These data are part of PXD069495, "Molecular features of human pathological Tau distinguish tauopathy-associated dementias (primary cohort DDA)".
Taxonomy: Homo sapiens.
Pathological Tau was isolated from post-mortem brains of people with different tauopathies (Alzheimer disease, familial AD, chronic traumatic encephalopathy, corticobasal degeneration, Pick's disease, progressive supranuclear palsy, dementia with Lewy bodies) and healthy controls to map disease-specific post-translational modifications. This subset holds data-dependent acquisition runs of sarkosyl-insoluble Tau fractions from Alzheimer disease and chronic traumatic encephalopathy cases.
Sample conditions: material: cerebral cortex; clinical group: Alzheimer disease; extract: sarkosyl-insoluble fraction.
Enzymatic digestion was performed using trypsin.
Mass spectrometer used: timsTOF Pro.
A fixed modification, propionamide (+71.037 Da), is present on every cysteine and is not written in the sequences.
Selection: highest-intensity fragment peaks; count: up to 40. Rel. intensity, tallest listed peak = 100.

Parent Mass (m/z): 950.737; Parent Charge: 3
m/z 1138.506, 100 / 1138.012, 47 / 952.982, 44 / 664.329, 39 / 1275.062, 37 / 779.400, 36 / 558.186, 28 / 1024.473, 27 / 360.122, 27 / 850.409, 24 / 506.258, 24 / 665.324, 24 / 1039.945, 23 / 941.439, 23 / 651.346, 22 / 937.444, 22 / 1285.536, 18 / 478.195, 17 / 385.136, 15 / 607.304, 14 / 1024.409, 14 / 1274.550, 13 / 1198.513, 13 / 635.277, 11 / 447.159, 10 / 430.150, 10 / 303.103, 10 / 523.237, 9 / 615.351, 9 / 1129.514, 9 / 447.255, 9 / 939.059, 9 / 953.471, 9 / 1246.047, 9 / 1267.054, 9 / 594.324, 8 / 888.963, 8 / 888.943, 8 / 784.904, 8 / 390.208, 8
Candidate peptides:
  (ac)-MEGSEPVAAHQGEEASCSSWGTGSTNK (confidence 99%)
Modifications: acetylation on the N-terminus | Elemental formula: C115H176N34O47S2 | Theoretical neutral mass: 2849.1869 Da | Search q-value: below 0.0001
Matched peaks: y5 (506.258) | y6 (607.304) | y7 (664.329) | y8 (850.409) | y9 (937.444) | y10 (1024.473) | y11 (1198.513) | y12 (1285.536) | y20++ (1039.945) | y22++ (1138.012) | y24++ (1246.047) | y25++ (1274.550) | b2 (303.103) | b3 (360.122) | b4 (447.159) | y22-NH3++ (1129.514) | b5-H2O (558.186) | y22++ M+1 (1138.506) | y25++ M+1 (1275.062)